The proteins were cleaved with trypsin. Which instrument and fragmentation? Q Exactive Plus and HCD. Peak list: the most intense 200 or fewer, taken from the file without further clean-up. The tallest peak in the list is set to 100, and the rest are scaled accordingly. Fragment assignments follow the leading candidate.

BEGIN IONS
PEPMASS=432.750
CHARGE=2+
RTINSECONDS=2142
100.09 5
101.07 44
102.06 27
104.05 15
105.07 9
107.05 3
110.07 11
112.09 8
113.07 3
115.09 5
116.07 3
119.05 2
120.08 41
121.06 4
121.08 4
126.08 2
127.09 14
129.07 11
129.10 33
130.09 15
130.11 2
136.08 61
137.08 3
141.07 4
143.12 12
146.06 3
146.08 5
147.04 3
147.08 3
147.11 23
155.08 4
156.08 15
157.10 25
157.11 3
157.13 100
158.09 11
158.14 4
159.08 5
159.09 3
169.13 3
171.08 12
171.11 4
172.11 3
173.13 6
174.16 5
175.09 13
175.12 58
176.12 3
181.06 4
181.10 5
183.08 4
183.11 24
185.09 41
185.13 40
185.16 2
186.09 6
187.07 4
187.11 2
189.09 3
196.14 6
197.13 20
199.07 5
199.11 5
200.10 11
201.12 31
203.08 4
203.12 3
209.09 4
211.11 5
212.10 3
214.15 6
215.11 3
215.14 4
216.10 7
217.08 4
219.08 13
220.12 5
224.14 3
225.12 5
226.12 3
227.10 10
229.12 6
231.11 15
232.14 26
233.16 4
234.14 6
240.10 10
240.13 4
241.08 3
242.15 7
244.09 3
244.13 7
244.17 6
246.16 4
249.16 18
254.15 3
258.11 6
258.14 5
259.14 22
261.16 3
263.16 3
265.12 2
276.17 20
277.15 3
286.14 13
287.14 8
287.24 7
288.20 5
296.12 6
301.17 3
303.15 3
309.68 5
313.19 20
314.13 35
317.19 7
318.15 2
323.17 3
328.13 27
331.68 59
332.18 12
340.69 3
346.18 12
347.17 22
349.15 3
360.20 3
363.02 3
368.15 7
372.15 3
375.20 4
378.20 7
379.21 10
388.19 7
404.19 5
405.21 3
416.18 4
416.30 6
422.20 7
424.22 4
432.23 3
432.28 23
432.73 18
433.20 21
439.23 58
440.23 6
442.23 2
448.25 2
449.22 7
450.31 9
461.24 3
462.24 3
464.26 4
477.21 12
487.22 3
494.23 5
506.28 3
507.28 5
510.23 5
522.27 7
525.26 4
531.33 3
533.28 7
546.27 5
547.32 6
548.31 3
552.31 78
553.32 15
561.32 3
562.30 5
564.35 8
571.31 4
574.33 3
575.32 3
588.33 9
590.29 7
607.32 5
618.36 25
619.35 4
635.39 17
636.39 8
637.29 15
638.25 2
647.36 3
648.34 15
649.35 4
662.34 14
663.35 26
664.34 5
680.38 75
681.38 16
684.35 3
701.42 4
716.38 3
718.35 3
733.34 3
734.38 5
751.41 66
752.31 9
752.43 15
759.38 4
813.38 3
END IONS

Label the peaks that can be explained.
y1 +R at 175.12 | y2 +T at 276.17 | y3 +Y at 439.23 | y4 +L at 552.31 | y5²⁺ +Q at 340.69 | y6 +A at 751.41 | b2 +LA at 185.13 | b3 +Q at 313.19 | y1-H2O at 157.11 | y1-NH3 at 158.09 | y2-NH3 at 259.14 | y3-NH3 at 422.20 | y5-NH3 at 663.35 | y5-H2O²⁺ at 331.68 | y6-NH3 at 734.38 | a2 at 157.13 | internal-AQ-CO at 172.11 | internal-AQ at 200.10 | internal-QL-CO at 214.15 | internal-QL at 242.15 | internal-LY-CO at 249.16 | internal-YT at 265.12 | internal-LY at 277.15 | internal-QLY at 405.21 | imm(Q) at 101.07 | imm(R-NH3) at 112.09 | imm(Y) at 136.08 | imm(Y)+i at 137.08 | a2+i at 158.14 | y1+i at 176.12 | y5-H2O²⁺+i at 332.18 | y3+i at 440.23 | y4+i at 553.32 | y5-NH3+i at 664.34

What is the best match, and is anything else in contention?
LAQLYTR - 99%

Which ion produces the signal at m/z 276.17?
Ion: y2. m/z: 276.17. Corresponds to the last 2 residues (TR), charge 1+.

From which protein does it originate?
Uncharacterized protein (AXG93_1112s1170, A0A176WAF6), residues 314 to 320 (other genes whose proteins hold it: 1).

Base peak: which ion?
m/z 157.13 is due to a2, that is, the first 2 residues (LA), charge 1+, minus CO.